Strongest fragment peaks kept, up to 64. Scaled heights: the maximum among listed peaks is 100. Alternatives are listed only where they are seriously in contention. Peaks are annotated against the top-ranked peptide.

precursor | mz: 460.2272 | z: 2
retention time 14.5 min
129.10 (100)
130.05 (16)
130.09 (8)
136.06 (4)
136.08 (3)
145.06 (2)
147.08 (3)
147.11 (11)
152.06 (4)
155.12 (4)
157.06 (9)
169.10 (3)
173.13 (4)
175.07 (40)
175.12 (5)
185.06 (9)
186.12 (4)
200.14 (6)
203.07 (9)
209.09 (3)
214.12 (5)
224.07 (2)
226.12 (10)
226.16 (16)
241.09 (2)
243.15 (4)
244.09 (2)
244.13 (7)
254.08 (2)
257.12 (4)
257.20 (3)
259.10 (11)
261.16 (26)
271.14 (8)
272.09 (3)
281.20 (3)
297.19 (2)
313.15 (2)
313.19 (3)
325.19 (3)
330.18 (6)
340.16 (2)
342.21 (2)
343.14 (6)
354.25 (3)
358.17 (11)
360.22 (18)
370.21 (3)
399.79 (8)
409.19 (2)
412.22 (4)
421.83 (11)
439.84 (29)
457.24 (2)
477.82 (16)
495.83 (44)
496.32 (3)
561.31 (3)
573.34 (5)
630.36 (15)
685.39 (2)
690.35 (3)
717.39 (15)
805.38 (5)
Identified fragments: y1-H2O = 129.10, a2 = 175.07, y2 = 261.16, y3 = 360.22, y7 = 717.39, y6 = 630.36, int SGNV = 358.17, y1 = 147.11, int SGN = 259.10, b2-H2O = 185.06, b2 = 203.07, int GNV = 271.14, y1-NH3 = 130.09, y2-NH3 = 244.13, y5 = 573.34, y2-H2O = 243.15, b3-H2O = 272.09, int GNVV = 370.21, int NVV = 313.19, int SGN-H2O = 241.09, y3-H2O = 342.21
Assignment: DSSGNVVNK 99%
Molecular formula: C36H62N12O16 | Calculated mass: 918.4407 Da | Precursor error: -0.9 ppm | Protein: Splicing factor 3A subunit 3 (SF3A3, Q12874) | Organism: Homo sapiens

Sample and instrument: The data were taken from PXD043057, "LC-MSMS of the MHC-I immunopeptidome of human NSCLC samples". Sampled organism(s): Homo sapiens. Conditions of this sample: material: lung tumor tissue; clinical group: non-small cell lung carcinoma; extract: MHC class I immunoprecipitation (W6/32), eluted peptides. Data were acquired on peptides that had not been treated with a protease. Instrument used: orbitrap.